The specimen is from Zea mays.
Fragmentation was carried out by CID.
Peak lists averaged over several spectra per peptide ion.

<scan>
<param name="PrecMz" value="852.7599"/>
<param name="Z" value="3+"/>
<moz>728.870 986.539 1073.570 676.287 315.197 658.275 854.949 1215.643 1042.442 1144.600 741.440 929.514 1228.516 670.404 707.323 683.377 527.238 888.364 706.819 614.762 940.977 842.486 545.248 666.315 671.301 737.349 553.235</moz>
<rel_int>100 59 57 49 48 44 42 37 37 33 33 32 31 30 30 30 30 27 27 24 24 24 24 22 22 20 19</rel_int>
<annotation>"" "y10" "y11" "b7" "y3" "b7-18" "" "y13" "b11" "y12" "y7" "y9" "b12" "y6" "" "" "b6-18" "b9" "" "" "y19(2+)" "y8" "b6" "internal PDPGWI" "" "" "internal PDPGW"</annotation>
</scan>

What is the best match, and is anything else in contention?
EVASGTMPDPGWIAASGSTALEIPAK (confidence 99%)

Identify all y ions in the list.
y3, y6, y7, y8, y9, y10, y11, y12, y13 and y19.

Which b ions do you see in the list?
b6, b7, b9, b11 and b12.